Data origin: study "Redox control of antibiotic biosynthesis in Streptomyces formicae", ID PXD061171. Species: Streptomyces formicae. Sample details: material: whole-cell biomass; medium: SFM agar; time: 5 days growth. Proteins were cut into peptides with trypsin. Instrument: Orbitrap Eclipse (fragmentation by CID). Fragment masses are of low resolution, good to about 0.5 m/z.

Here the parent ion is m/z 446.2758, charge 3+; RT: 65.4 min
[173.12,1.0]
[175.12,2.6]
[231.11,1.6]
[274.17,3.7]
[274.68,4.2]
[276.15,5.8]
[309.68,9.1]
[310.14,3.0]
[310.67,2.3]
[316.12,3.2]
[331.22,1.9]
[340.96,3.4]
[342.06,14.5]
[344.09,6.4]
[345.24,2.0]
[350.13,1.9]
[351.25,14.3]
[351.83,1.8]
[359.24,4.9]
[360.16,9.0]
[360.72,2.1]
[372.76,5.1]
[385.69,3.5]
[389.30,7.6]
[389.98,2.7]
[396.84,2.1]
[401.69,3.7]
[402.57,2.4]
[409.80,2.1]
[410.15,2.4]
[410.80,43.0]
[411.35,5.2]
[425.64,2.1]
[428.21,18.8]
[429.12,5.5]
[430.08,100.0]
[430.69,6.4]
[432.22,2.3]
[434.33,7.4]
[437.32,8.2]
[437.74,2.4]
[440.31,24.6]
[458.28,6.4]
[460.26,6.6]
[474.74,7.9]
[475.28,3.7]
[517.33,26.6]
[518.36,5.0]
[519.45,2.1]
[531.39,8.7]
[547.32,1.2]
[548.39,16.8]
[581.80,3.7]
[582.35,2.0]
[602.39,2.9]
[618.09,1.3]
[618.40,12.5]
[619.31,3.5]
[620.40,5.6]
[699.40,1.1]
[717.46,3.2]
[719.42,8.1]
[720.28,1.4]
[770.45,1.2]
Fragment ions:
* 175.12 = y1
* 276.15 = y2
* 309.68 = y6++
* 359.24 = y7++
* 389.30 = y3
* 409.80 = y8++
* 410.80 = b5++
* 430.08 = b6-H2O++
* 440.31 = parent-H2O+++
* 460.26 = y4
* 517.33 = y5
* 518.36 = y5 M+1
* 531.39 = b8++
* 602.39 = b3-H2O
* 618.40 = y6
* 619.31 = y6 M+1
* 620.40 = b3
* 717.46 = y7
* 719.42 = b4
* 720.28 = b4 M+1
Suggested sequence: (tmtpro)-TITVTGALTR
Estimated probability: 0.99
Also possible: none
Modified residues: a TMTpro tag on the N-terminus | Formula: C52[13C]7H106N14[15N]2O18 | Matched intensity: 58% | Protein match: Calcium-binding protein (KY5_3621c, A0A291QAC4) | Position in protein: 190-199 | Neutral mass: 1335.806 Da | Residues the ladder does not order: T1-I2